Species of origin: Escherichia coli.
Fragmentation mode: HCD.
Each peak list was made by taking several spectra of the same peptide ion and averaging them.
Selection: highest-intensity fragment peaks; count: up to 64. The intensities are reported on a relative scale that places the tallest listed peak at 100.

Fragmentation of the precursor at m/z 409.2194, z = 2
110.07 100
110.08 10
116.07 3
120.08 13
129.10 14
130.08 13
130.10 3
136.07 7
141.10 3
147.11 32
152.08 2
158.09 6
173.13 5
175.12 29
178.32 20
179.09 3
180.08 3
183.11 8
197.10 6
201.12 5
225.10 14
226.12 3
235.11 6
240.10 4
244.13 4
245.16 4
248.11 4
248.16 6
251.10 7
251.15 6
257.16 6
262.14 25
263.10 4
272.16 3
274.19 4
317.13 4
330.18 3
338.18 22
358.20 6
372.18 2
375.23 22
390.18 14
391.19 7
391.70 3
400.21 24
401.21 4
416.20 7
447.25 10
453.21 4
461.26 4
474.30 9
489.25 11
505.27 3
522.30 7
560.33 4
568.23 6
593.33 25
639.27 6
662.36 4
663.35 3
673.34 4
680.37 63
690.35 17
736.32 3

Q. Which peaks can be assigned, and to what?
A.
175.12 → y1+
274.19 → y2+
375.23 → y3+
522.30 → y4+
593.33 → y5+
680.37 → y6+
225.10 → b2+
158.09 → y1-NH3+
257.16 → y2-NH3+
358.20 → y3-NH3+
505.27 → y4-NH3+
662.36 → y6-H2O+
197.10 → a2+
400.21 → precursor-H2O++
173.13 → internal-TV-CO
183.11 → internal-TV-H2O
201.12 → internal-TV
110.07 → Imm-H
120.08 → Imm-F

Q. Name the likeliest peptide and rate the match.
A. HSAFTVR, 99%